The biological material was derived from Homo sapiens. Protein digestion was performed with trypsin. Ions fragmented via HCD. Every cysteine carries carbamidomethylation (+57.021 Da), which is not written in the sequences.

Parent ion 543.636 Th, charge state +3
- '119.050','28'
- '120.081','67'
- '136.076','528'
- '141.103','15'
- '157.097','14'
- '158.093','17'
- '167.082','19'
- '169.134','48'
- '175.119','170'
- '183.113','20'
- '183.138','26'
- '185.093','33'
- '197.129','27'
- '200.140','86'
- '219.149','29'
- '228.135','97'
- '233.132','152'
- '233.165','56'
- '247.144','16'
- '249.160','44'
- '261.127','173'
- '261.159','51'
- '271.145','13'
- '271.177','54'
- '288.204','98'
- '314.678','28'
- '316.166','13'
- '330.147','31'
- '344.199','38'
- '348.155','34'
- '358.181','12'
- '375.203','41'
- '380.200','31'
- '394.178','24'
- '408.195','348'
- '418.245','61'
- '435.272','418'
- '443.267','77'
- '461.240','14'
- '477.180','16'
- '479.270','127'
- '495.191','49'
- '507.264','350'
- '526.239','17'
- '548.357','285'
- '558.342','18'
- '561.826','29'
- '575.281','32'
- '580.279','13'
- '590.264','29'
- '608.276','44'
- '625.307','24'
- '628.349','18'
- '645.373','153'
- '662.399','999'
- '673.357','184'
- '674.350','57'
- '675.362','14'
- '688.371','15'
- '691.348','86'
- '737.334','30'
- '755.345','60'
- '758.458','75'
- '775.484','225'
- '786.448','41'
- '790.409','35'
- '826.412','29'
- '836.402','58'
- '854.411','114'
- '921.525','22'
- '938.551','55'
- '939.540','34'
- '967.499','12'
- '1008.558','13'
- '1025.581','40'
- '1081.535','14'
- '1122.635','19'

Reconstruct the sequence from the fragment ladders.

A precursor at m/z 543.636 with charge 3+ means a neutral mass of 1627.886 Da.

Series: y; read from: C-terminus; start: water plus a proton (19.018):
y1 175.119: +156.101 = R
y2 288.204: +113.085 = L/I
y3 435.272: +147.068 = F
y4 548.357: +113.085 = L/I
y5 662.399: +114.042 = N
y6 775.484: +113.085 = L/I
y7 938.551: +163.067 = Y
y8 1025.581: +87.030 = S
y9 1122.635: +97.054 = P
Delta mass, final y ion to intact peptide (MH+): 506.26 = unidentified residues

Here is the b series, read from the N-terminus and starting from a proton (1.007):
b2 261.127: +260.120 = a gap, perhaps L/I + M(+15.99), or P + Y
b3 408.195: +147.068 = F
b4 507.264: +99.069 = V
b6 691.348: +184.084 = a gap, perhaps P + S
b7 854.411: +163.063 = Y
b8 967.499: +113.088 = L/I
b9 1081.535: +114.036 = N

The steps fix <260.120>FVPSYLNLFLR, where a mass stands for residues that they leave open. L is written for L/I.

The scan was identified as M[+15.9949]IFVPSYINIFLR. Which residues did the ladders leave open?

- M[+15.9949]I: calculated 260.119, observed 260.120
Its calculated mass is 1627.880 Da, and the precursor gives 1627.886.

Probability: 99%
Fragment assignments:
mz,ion
175.119,y1
288.204,y2
435.272,y3
548.357,y4
662.399,y5
775.484,y6
938.551,y7
1025.581,y8
1122.635,y9
561.826,y9++
261.127,b2
408.195,b3
507.264,b4
691.348,b6
854.411,b7
967.499,b8
1081.535,b9
158.093,y1-NH3
271.177,y2-NH3
418.245,y3-NH3
645.373,y5-NH3
758.458,y6-NH3
921.525,y7-NH3
1008.558,y8-NH3
197.129,b2-CH4SO
344.199,b3-CH4SO
443.267,b4-CH4SO
836.402,b7-H2O
233.132,a2
380.200,a3
479.270,a4
157.097,internal PS-CO
167.082,internal PS-H2O
185.093,internal PS
200.140,internal IN-CO
219.149,internal FV-CO
228.135,internal IN
233.165,internal IF-CO
247.144,internal FV
261.159,internal IF
330.147,internal PSY-H2O
348.155,internal PSY
375.203,internal NIF
461.240,internal PSYI
575.281,internal PSYIN
688.371,internal PSYINI
120.081,imm. F
136.076,imm. Y